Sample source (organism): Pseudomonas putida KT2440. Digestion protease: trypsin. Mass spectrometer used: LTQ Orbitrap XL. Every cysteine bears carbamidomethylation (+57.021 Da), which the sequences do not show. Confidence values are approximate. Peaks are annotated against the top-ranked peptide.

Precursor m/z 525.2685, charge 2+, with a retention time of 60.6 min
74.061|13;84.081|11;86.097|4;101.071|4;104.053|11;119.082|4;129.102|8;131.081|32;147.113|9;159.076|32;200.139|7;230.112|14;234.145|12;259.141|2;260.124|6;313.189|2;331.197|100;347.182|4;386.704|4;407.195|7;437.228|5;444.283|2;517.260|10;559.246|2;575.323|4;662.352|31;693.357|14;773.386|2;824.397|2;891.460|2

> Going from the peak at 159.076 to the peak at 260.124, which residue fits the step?
Here the gap is 101.048, a match for threonine (T) with its residue mass of 101.048.

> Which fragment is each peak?
74.061: imm. T, 84.081: imm. K-NH3, 86.097: imm. L/I, 101.071: imm. Q, 104.053: imm. M, 129.102: y1-H2O, 131.081: a2, 147.113: y1, 159.076: b2, 230.112: int(TQ), 234.145: y2, 260.124: b3, 313.189: y3-H2O, 331.197: y3, 386.704: y7-H2O 2+, 437.228: y8-H2O 2+, 444.283: y4, 575.323: y5, 662.352: y6, 773.386: y7-NH3, 891.460: y8

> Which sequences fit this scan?
SATQSMIPSK
Assignment confidence: confident